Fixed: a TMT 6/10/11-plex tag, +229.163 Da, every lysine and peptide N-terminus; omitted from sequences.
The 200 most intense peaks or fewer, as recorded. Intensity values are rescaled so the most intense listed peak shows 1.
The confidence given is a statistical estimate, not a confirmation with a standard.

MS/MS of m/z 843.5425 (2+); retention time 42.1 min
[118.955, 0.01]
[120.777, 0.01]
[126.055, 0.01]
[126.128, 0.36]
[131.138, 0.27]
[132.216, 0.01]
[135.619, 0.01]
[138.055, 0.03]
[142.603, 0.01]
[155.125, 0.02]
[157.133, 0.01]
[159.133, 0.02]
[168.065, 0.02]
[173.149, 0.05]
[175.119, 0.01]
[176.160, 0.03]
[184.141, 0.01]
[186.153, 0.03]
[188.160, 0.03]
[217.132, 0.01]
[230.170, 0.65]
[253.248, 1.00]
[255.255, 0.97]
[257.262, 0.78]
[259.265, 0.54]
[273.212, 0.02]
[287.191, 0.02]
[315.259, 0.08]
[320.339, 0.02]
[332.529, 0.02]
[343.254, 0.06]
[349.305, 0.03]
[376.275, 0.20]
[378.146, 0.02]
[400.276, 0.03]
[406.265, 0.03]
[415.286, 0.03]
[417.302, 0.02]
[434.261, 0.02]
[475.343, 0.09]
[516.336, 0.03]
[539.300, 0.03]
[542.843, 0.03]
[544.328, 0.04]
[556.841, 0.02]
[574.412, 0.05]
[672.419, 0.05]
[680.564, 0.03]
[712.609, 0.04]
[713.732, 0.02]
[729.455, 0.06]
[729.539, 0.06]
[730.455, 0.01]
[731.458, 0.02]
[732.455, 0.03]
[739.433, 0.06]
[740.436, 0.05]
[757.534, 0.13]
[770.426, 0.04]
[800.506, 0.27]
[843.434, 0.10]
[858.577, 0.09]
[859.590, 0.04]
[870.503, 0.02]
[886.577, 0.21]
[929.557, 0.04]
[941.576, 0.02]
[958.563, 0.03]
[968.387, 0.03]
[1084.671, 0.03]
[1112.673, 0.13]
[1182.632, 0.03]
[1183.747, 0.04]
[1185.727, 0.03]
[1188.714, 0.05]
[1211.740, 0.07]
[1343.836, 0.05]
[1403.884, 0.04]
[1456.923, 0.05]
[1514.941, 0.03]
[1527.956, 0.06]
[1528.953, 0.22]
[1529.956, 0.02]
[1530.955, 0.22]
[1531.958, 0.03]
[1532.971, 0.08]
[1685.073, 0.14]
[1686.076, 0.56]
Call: IGKEPEVVK
Estimated confidence: very strong, 99%
Runners-up: -
PTMs: only the fixed ones | Chemical formula: C69[13C]12H139N14[15N]3O20 | Calculated monoisotopic mass: 1685.0696 Da | Matched intensity: 39% | Backbone bonds with an ion: 7 of 8 | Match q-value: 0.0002 | Source protein: Lipocalin/cytosolic fatty-acid binding domain-containing protein (KIW84_040232, A0A9D4X6Z1) | Position in protein: 5-13 | Protein's organism: Pisum sativum | Neutral mass: 1685.070 Da
Interpreted peaks:
y1: 376.275
y2: 475.343
y3: 574.412
y5: 800.506
y6: 929.557
y8: 1343.836
y8²⁺: 672.419
b1: 343.254
b2: 400.276
b3: 757.534
b4: 886.577
b6: 1112.673
b6²⁺: 556.841
b7: 1211.740
a1: 315.259
a3: 729.539
a4: 858.577
a6: 1084.671
a7: 1183.747
precursor: 1686.076
whole tag: 230.170
reporter ion: 126.128
reporter ion: 131.138

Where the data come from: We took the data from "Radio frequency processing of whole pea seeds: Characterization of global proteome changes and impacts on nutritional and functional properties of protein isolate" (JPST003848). The specimen is from Lathyrus oleraceus subsp. oleraceus. Sample details: material: seed protein isolate. Digestion enzyme: trypsin. Which instrument? Q Exactive.